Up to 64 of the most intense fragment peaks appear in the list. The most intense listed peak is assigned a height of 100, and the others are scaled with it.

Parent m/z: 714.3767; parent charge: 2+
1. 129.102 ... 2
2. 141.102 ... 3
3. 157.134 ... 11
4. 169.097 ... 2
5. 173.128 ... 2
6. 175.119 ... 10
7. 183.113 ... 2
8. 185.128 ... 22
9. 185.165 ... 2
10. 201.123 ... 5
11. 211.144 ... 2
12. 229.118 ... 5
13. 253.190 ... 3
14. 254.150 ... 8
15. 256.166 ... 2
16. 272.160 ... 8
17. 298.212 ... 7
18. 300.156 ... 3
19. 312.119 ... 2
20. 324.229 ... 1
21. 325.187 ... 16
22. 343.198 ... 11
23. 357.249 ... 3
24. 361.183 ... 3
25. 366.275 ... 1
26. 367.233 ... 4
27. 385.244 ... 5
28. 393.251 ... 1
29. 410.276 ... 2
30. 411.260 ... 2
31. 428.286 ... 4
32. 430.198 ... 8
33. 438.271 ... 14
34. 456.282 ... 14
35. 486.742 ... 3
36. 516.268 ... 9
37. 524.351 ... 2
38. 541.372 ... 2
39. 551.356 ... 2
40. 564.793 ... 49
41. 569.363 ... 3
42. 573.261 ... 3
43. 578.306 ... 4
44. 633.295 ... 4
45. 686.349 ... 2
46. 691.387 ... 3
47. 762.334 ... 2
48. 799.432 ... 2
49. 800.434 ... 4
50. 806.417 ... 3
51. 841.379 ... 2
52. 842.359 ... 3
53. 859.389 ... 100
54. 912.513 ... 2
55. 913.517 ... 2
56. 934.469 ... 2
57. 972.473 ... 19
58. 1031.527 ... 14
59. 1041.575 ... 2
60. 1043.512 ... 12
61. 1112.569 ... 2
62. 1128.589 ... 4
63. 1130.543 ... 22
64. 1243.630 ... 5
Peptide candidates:
- ALLSALPENATGDR (99%)
Modified residues: none
Molecular formula: C60H102N18O22
Theoretical neutral mass: 1426.7416 Da
Bonds covered: 8 of 13
Protein's organism: Paracoccus denitrificans
Neutral mass: 1426.739 Da
Interpreted peaks:
mz,ion
175.119,y1 +R
633.295,y6
762.334,y7 +E
859.389,y8 +P
430.198,y8^2
972.473,y9 +L
486.742,y9^2
1043.512,y10 +A
1130.543,y11 +S
1243.630,y12 +L
185.128,b2 +AL
298.212,b3 +L
385.244,b4 +S
456.282,b5 +A
569.363,b6 +L
841.379,y8-H2O
842.359,y8-NH3
367.233,b4-H2O
438.271,b5-H2O
551.356,b6-H2O
157.134,a2
357.249,a4
428.286,a5
541.372,a6
173.128,int. LS-CO
183.113,int. LS-H2O
201.123,int. LS
211.144,int. LP
254.150,int. LSA-H2O
272.160,int. LSA
Likely co-fragmented peptide: LDAPPQDLGFAGAR/2 at m/z 714.37, with b2 229.118, b3 300.156, y6 578.306, y7 691.387, y8 806.417, y9 934.469, y10 1031.527

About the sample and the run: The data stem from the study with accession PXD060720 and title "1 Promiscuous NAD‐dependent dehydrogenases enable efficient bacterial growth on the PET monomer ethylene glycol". In terms of species, the sample is from Paracoccus denitrificans SD1. The sample: material: cells. For digestion, trypsin was used. Peptides were fragmented with HCD and the spectra were recorded on Orbitrap Exploris 480.